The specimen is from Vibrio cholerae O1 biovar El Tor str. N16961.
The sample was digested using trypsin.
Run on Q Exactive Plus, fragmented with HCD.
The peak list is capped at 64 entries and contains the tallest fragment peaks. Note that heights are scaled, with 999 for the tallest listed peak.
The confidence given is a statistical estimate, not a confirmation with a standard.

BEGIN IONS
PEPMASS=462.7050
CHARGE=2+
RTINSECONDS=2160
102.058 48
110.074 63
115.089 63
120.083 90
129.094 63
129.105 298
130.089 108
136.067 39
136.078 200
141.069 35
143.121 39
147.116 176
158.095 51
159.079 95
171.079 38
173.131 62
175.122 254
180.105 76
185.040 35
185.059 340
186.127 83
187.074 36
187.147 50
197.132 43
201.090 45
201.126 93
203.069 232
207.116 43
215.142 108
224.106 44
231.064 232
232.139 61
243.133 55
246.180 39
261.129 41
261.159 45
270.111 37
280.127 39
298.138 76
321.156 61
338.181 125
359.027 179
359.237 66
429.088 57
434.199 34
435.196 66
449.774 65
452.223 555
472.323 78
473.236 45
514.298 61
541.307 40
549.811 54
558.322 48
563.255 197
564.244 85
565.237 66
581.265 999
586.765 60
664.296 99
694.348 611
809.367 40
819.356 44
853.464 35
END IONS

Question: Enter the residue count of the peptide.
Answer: It contains 7 residues.

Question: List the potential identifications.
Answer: DDLENYR
Probability correct: 99%

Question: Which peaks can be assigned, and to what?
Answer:
mz,ion
581.265,y4
694.348,y5
452.223,y3
563.255,y4-H2O
338.181,y2
564.244,y4-NH3
435.196,y3-NH3
321.156,y2-NH3
243.133,int LE
809.367,y6

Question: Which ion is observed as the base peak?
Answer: Assignment for m/z 581.265: y4, i.e. the last 4 residues (ENYR), charge 1+.

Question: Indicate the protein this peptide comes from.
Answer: Na(+)/H(+) antiporter NhaB (nhaB, Q9KQU7), residues 193 to 199.

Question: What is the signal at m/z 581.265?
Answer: The peak at m/z 581.265 is assigned to y4, which represents the last 4 residues (ENYR), charge 1+.

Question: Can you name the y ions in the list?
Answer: y2, y3, y4, y5 and y6.